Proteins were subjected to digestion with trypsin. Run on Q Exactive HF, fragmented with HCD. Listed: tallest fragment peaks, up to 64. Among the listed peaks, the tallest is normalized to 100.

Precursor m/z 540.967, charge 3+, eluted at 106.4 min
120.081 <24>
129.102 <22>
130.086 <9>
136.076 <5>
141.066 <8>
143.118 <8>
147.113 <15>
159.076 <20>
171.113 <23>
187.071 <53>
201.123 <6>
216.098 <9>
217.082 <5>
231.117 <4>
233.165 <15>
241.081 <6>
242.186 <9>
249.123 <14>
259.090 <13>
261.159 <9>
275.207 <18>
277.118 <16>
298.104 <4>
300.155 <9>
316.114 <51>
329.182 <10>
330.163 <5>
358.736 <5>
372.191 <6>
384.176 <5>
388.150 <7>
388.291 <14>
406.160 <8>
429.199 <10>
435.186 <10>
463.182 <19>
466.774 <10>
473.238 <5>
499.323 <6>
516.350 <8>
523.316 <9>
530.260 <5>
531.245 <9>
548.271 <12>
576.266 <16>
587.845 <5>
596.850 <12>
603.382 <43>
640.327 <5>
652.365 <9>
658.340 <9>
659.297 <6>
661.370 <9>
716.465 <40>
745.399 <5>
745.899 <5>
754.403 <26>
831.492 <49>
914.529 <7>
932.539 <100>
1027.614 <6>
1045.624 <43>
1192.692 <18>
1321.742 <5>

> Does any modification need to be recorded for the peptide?
No.

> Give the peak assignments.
[(147.11, "y1+ +K"), (275.21, "y2+ +K"), (388.29, "y3+ +L"), (516.35, "y4+ +Q"), (603.38, "y5+ +S"), (716.47, "y6+ +L"), (358.74, "y6++"), (831.49, "y7+ +D"), (932.54, "y8+ +T"), (466.77, "y8++"), (1045.62, "y9+ +L"), (523.32, "y9++"), (1192.69, "y10+ +F"), (596.85, "y10++"), (1321.74, "y11+ +E"), (661.37, "y11++"), (754.40, "y13++ +GE"), (171.11, "b2+ +IG"), (300.16, "b3+ +E"), (429.20, "b4+ +E"), (576.27, "b5+ +F"), (129.10, "y1-H2O+"), (130.09, "y1-NH3+"), (499.32, "y4-NH3+"), (914.53, "y8-H2O+"), (1027.61, "y9-H2O+"), (587.85, "y10-H2O++"), (652.37, "y11-H2O++"), (745.40, "y13-H2O++"), (143.12, "a2+"), (548.27, "a5+"), (159.08, "int GE-CO"), (187.07, "int GE"), (201.12, "int LS"), (216.10, "int SQ"), (217.08, "int TD"), (233.17, "int FL-CO"), (241.08, "int EE-H2O"), (242.19, "int LK"), (249.12, "int EF-CO"), (259.09, "int EE"), (261.16, "int FL"), (277.12, "int EF"), (298.10, "int GEE-H2O"), (316.11, "int GEE"), (329.18, "int LSQ"), (330.16, "int LTD"), (388.15, "int EEF-H2O"), (406.16, "int EEF"), (463.18, "int GEEF"), (120.08, "immonium F"), (745.90, "y13-H2O++ isotope")]

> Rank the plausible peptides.
IGEEFLTDLSQLKK, 99%

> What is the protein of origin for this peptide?
Glycogen phosphorylase, brain form (PYGB, P11216), residues 508 to 521.

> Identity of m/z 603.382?
At m/z 603.382 the ion is y5+, which denotes the last 5 residues (SQLKK), charge 1+.

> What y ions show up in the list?
y1, y2, y3, y4, y5, y6, y7, y8, y9, y10, y11 and y13.